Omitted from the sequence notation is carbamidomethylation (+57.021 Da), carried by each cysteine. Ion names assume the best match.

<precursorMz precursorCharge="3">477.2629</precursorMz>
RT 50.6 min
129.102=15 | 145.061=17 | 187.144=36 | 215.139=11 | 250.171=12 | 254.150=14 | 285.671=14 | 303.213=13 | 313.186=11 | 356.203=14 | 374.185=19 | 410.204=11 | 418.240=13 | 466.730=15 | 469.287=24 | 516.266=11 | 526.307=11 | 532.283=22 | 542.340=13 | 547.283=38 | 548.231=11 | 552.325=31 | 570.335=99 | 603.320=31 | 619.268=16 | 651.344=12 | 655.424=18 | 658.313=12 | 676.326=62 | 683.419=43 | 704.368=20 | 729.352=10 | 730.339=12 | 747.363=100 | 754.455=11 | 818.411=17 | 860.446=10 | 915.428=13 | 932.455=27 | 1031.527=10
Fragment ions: 418.240 (y3 +RDK); 547.283 (y4 +E); 676.326 (y5 +E); 747.363 (y6 +A); 374.185 (y6^2); 860.446 (y7 +I); 356.203 (b3 +[Carbamyl]-GVR); 469.287 (b4 +L); 570.335 (b5 +T); 285.671 (b5^2); 683.419 (b6 +I); 754.455 (b7 +A); 129.102 (y1-H2O); 658.313 (y5-H2O); 729.352 (y6-H2O); 730.339 (y6-NH3); 552.325 (b5-H2O); 542.340 (a5); 655.424 (a6); 187.144 (internal LT-CO); 215.139 (internal LT)
Potential peptides:
#1 [Carbamyl]-GVRLTIAEERDK, probability 85%
Elemental formula: C59H104N20O21; Mass error: -1.1 ppm; Matched intensity: 67%; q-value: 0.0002; Species: Trichoplusia ni; Observed mass: 1428.767 Da; Residues the ladder does not order: G1-R3, R10-K12

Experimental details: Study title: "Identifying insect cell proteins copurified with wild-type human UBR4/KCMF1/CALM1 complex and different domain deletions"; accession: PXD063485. Sample source (organism): Trichoplusia ni. Recorded for this sample: strain: High Five cells; material: purified recombinant human UBR4/KCMF1/CALM1 complex with copurified insect proteins; extract: HisTrap affinity and size-exclusion purification. Proteins were digested with trypsin. The measurements used Orbitrap Exploris 480 as the mass spectrometer and HCD for fragmentation.